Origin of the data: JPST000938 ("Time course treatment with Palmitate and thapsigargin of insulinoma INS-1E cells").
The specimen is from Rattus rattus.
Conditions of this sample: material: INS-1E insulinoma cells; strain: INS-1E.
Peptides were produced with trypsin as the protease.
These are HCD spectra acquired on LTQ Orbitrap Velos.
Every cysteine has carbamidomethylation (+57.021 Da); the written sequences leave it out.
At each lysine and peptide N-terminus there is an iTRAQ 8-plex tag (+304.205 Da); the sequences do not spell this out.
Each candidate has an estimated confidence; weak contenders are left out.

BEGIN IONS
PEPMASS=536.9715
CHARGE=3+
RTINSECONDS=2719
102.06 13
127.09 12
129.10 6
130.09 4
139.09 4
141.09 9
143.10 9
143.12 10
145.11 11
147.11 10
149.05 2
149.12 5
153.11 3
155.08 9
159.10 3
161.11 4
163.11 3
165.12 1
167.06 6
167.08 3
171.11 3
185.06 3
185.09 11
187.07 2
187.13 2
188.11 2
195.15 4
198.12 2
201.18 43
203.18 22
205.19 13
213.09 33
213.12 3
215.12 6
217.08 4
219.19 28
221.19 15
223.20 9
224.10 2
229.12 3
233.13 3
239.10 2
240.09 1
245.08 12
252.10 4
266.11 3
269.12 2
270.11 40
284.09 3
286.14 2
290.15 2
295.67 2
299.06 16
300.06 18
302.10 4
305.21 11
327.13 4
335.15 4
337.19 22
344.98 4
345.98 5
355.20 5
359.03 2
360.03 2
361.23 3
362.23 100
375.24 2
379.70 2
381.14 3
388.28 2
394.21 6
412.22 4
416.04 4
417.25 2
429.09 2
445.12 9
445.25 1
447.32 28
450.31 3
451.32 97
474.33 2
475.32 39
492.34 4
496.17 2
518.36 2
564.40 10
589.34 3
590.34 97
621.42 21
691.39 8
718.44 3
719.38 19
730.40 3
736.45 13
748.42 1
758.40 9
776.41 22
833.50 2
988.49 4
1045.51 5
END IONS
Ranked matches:
- GIDEGPDGLK, 99%
Molecular formula: C56[13C]14H117N17[15N]2O23
Precursor mass error: -3.3 ppm
Intensity explained: 63%
Backbone bonds with an ion: 9 of 9
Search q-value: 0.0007
Neutral mass: 1607.893 Da
Stretches of unproven order: none
Labelled peaks:
- 102.06: E immonium
- 127.09: internal GP-CO
- 143.12: internal GL-CO
- 155.08: internal GP
- 171.11: internal GL
- 185.09: internal PD-CO
- 187.07: internal EG
- 213.09: internal PD
- 217.08: internal DE-CO
- 229.12: internal ID
- 245.08: internal DE
- 270.11: internal GPD
- 284.09: internal DEG-H2O
- 286.14: internal DGL
- 302.10: internal DEG
- 305.21: whole tag
- 327.13: internal GPDG
- 362.23: b1
- 417.25: y5 2+
- 447.32: a2
- 451.32: y1
- 475.32: b2
- 564.40: y2
- 590.34: b3
- 621.42: y3
- 691.39: a4
- 718.44: y4-H2O
- 719.38: b4
- 736.45: y4
- 748.42: a5
- 758.40: b5-H2O
- 776.41: b5
- 833.50: y5
- 988.49: b7
- 1045.51: b8